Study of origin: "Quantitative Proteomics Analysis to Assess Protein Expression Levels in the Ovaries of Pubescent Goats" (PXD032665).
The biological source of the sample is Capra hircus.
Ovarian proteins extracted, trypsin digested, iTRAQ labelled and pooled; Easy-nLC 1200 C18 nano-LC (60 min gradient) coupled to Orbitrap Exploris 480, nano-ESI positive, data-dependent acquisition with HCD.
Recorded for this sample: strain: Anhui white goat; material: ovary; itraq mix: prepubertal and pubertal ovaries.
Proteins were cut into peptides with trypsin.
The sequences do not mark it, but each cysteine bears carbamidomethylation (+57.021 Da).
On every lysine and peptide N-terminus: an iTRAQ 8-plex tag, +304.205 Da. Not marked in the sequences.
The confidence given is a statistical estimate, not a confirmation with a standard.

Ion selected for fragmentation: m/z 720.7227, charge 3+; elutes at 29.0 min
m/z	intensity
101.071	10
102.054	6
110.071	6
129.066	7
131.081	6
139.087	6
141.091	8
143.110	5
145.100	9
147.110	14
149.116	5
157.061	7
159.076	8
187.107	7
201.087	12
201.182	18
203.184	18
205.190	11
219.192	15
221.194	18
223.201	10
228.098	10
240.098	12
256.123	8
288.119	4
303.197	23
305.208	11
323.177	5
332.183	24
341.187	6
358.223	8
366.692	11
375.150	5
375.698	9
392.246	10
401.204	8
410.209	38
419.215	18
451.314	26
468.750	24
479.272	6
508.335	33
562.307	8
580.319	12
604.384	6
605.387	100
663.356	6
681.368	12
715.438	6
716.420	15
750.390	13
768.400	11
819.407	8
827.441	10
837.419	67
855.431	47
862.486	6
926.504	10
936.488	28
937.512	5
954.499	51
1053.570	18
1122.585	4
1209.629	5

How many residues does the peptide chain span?
Length: 16 residues.

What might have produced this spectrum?
SSTTSSVVSSAEQPGK
Probability correct: 99%

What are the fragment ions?
451.314 (y1), 508.335 (y2), 605.387 (y3), 303.197 (y3++), 862.486 (y5), 392.246 (b1), 479.272 (b2), 580.319 (b3), 681.368 (b4), 768.400 (b5), 855.431 (b6), 954.499 (b7), 1053.570 (b8), 715.438 (y4-H2O), 716.420 (y4-NH3), 562.307 (b3-H2O), 663.356 (b4-H2O), 750.390 (b5-H2O), 837.419 (b6-H2O), 936.488 (b7-H2O), 1122.585 (b9-H2O), 1209.629 (b10-H2O), 827.441 (a6), 926.504 (a7), 131.081 (int. SA-CO), 159.076 (int. SA), 187.107 (int. SV), 201.087 (int. AE), 288.119 (int. SAE), 375.150 (int. SSAE), 101.071 (Imm-Q), 102.054 (Imm-E), 305.208 (intact tag)

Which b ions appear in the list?
b1, b2, b3, b4, b5, b6, b7 and b8.

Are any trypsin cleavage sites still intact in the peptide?
Missed cleavages: none.

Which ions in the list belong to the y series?
y1, y2, y3 and y5.

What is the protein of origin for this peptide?
Protein phosphatase 1 regulatory inhibitor subunit 2 (PPP1R2, A0A452DU41), residues 19 to 34.